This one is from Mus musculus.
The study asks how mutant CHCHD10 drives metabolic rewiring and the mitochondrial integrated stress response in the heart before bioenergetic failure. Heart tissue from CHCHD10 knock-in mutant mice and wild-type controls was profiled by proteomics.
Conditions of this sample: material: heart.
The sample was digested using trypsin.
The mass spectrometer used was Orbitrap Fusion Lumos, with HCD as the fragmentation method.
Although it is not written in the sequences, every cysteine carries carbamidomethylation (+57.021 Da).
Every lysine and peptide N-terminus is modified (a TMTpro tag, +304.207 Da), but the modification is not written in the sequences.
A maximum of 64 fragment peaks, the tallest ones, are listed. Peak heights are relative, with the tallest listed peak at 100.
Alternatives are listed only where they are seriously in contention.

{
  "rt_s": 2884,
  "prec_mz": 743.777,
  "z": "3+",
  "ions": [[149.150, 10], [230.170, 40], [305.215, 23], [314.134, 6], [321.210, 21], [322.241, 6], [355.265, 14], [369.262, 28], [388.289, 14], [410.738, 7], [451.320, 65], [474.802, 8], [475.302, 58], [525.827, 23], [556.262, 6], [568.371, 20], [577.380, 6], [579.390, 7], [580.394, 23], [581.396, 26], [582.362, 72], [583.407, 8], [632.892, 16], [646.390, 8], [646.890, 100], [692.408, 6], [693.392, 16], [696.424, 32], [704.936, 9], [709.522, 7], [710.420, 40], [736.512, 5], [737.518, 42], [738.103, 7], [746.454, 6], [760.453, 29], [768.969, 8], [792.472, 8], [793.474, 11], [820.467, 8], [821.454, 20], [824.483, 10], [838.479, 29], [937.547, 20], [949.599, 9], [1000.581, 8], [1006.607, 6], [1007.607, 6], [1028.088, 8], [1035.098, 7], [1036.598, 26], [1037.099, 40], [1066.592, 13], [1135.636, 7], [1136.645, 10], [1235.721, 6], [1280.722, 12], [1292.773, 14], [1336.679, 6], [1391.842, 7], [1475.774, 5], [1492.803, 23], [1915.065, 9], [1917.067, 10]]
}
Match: KPDTIEVQQMK [almost certain]
Calculated mass: 2228.3020 Da; Matched intensity: 63%; Backbone bonds with an ion: 9 of 10
Labelled peaks: {"451.32": "y(1)", "582.36": "y(2)", "710.42": "y(3)", "838.48": "y(4)", "937.55": "y(5)", "1066.59": "y(6)", "1280.72": "y(8)", "1492.80": "y(10)", "737.52": "b(1)", "369.26": "b(1)++", "949.60": "b(3)", "475.30": "b(3)++", "525.83": "b(4)++", "1292.77": "b(6)", "646.89": "b(6)++", "1391.84": "b(7)", "696.42": "b(7)++", "760.45": "b(8)++", "824.48": "b(9)++", "692.41": "y(3)-H2O", "693.39": "y(3)-NH3", "820.47": "y(4)-H2O", "821.45": "y(4)-NH3", "1475.77": "y(10)-NH3", "709.52": "a(1)", "738.10": "precursor-NH3+++", "314.13": "int. PDT", "556.26": "int. PDTIE", "305.22": "cleaved tag"}